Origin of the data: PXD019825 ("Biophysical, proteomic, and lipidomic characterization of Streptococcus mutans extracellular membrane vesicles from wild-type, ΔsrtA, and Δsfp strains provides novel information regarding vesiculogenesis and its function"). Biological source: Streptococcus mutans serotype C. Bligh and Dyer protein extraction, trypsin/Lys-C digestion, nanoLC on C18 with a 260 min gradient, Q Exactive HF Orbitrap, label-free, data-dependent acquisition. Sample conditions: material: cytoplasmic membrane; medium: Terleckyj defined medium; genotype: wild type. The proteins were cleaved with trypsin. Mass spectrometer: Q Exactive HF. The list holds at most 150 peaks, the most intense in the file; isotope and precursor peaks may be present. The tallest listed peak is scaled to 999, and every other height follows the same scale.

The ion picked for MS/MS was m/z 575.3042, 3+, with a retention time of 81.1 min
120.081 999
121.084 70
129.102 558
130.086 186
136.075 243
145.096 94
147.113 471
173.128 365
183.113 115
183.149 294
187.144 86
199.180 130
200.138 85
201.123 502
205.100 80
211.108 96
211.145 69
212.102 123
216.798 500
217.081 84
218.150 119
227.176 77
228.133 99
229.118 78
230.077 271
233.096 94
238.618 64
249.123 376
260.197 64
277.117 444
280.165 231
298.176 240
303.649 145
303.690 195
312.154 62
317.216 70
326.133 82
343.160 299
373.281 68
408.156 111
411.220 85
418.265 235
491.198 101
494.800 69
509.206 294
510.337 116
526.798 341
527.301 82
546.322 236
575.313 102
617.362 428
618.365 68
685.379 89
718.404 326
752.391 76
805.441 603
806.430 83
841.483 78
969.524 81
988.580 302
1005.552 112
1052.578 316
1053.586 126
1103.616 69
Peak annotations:
  120.081 imm F
  121.084 imm F isotope
  129.102 y1-H2O
  130.086 y1-NH3
  147.113 y1
  183.149 int PI-CO
  200.138 y2-H2O
  201.123 y2-NH3
  205.100 int MT-CO
  211.145 int PI
  218.150 y2
  233.096 int MT
  249.123 a2
  277.117 b2
  280.165 int PIS-H2O
  298.176 int PIS
  317.216 y3
  408.156 b3
  418.265 y4
  491.198 b4-H2O
  509.206 b4
  546.322 y5
  617.362 y6
  618.365 y6 isotope
  718.404 y7
  805.441 y8
  1005.552 y10
Putative IDs:
1. FEMTPISLSTAQTVAK	very high, 99%
Mass error: +2.6 ppm
Matched intensity: 58%
Bonds covered: 12 of 15
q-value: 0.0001
Precursor neutral mass: 1722.891 Da